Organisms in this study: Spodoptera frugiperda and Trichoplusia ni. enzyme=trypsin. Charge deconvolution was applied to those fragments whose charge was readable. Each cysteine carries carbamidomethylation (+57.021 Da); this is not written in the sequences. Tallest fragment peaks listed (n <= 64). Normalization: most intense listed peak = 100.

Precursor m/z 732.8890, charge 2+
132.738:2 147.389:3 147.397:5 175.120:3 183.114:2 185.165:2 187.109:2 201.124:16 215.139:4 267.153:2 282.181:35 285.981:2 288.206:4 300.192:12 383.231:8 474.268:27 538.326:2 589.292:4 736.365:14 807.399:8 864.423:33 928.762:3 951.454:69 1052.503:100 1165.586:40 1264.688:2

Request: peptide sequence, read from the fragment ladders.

The 2+ precursor at m/z 732.8890 corresponds to a neutral mass of 1463.763 Da.

y fragments, read from the C-terminus, starting with one water and one proton (19.018):
y1 175.120: +156.102 = R
y2 288.206: +113.086 = L/I
y? 474.268: +186.062 = tentatively W, or A + D, or E + G, order unknown
y? 589.292: +115.024 = D
y? 736.365: +147.073 = F
y? 807.399: +71.034 = A
y? 864.423: +57.024 = G
y? 951.454: +87.031 = S
y? 1052.503: +101.049 = T
y? 1165.586: +113.083 = L/I
Difference between MH+ and the last y ion: 299.18 = residues left unassigned

b series, N-terminal end first, starting from the mass of a proton (1.007):
b2 201.124: +200.117 = tentatively L/I + S, or T + V, order unknown
b3 300.192: +99.068 = V

Reading, N- to C-terminus: {200.117}VLTSGAFD{186.062}LR (unresolved stretches are given as masses). L is written for L/I.

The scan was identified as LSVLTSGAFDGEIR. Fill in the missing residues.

LS accounts for the 200.117 gap (calc. 200.116).
GE accounts for the 186.062 gap (calc. 186.064).
Calculated mass 1463.762 Da; observed 1463.763 Da.

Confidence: confident
Peak identities:
mz,ion
175.120,y1
183.114,b2-H2O
187.109,internal-SV
201.124,b2
215.139,internal-LT
282.181,b3-H2O
288.206,y2
300.192,b3
474.268,y4
589.292,y5
736.365,y6
807.399,y7
864.423,y8
951.454,y9
1052.503,y10
1165.586,y11